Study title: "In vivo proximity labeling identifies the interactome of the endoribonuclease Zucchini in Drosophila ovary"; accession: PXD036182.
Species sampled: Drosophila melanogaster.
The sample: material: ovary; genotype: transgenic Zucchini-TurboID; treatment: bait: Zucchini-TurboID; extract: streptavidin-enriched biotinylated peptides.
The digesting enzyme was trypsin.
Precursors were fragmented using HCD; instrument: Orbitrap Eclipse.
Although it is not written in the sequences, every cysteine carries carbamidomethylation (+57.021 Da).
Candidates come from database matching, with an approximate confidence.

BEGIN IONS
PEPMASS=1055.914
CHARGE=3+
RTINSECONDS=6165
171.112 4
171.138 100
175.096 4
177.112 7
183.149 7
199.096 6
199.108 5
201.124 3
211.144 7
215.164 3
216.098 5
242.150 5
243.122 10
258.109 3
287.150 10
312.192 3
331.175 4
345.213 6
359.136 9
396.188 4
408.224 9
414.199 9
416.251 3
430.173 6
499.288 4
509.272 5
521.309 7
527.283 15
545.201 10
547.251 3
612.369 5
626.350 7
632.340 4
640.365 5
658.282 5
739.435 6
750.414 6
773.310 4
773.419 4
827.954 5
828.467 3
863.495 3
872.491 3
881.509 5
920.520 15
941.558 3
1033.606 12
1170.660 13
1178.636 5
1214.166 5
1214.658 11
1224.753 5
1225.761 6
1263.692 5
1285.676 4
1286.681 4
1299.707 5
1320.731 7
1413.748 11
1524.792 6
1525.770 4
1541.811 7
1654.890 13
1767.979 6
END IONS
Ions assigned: 408.22 [y4], 521.31 [y5], 750.41 [y7], 863.50 [y8], 920.52 [y9], 1033.61 [y10], 1170.66 [y11], 1299.71 [y12], 1413.75 [y13], 1541.81 [y14], 1654.89 [y15], 827.95 [y15^2], 1767.98 [y16], 1178.64 [y21^2], 1214.17 [y22^2], 1263.69 [y23^2], 211.14 [b2], 312.19 [b3], 527.28 [b5], 640.37 [b6], 739.44 [b7], 881.51 [b9], 1285.68 [b12], 632.34 [y6-NH3], 1524.79 [y14-NH3], 509.27 [b5-H2O], 183.15 [a2], 499.29 [a5], 612.37 [a6], 242.15 [internal VAA], 414.20 [internal PTSQ], 626.35 [internal PTSQLV], 1214.66 [y22^2 M+1], 1286.68 [b12 M+1]
Likeliest peptide: LPTSQLVAAFEQLLLQNEHLGLTQLGGFK (0.99)
Mods: none | Formula: C145H233N37O42 | Calculated monoisotopic mass: 3164.7234 Da | Matched intensity: 49% | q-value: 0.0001 | Organism: Drosophila melanogaster | Observed mass: 3164.720 Da